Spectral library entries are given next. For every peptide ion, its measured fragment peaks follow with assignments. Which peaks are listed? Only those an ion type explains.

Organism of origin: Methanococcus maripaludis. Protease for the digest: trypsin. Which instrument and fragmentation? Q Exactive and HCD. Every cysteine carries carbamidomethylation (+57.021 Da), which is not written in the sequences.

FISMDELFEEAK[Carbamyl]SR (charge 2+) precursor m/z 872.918
* 120.081	76 [imm(F)]
* 175.120	40 [y1]
* 201.124	11 [internal IS]
* 233.166	100 [a2]
* 243.135	9 [internal EL]
* 245.078	9 [internal DE]
* 261.160	31 [b2]
* 262.151	23 [y2]
* 330.183	16 [b3-H2O]
* 334.108	11 [internal SMD]
* 348.192	23 [b3]
* 433.253	8 [y3]
* 463.150	12 [internal SMDE]
* 504.291	14 [y4]
* 633.333	20 [y5]
* 705.292	8 [b6-H2O]
* 745.353	9 [y6-NH3]
* 762.377	31 [y6]
* 892.416	16 [y7-NH3]
* 909.444	45 [y7]
* 1005.504	11 [y8-NH3]
* 1022.531	18 [y8]
* 1151.577	16 [y9]
* 1249.575	11 [y10-NH3]
* 1266.599	19 [y10]
* 1380.619	9 [y11-NH3]
* 1397.642	8 [y11]
* 1467.643	22 [y12-NH3]
* 1484.673	24 [y12]
Confidence: 90%